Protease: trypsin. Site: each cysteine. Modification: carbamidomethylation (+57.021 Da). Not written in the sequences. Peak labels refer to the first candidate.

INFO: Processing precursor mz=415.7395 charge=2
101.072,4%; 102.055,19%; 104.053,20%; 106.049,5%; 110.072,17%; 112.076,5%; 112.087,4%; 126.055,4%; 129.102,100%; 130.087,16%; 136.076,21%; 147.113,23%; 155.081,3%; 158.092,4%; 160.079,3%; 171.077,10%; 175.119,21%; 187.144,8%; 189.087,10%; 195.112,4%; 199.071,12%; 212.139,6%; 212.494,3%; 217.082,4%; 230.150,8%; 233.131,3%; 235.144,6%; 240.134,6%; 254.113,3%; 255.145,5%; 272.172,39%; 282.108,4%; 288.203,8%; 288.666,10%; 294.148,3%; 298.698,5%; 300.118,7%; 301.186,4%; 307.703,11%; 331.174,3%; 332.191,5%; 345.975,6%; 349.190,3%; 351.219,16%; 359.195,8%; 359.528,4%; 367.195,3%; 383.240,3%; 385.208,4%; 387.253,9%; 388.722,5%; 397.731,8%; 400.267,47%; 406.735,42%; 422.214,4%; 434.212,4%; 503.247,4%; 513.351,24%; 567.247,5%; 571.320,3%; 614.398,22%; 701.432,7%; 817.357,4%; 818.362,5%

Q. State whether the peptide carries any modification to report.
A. None.

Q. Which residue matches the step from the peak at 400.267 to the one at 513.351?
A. The difference is 113.084, which corresponds to leucine or isoleucine (L/I), residue mass 113.084.

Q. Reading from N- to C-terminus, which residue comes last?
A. Arginine (R).

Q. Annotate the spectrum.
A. y3 at 400.27, precursor-H2O²⁺ at 406.74, y4 at 513.35, y1 at 175.12, immonium E at 102.06, b2 at 189.09, b2-H2O at 171.08, b3-H2O at 300.12, immonium R-NH3 at 112.09, y1-NH3 at 158.09, y3-NH3 at 383.24

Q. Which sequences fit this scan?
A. TSELPKR (probable)

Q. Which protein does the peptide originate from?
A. Soluble scavenger receptor cysteine-rich domain-containing protein SSC5D (Ssc5d, Q8BV57), residues 663 to 669.

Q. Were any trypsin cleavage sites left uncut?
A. Count: 1. Location: after K6.

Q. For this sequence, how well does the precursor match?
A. m/z calculated: 415.7402. Resulting error: -1.6 ppm.

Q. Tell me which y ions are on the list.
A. y1, y3 and y4.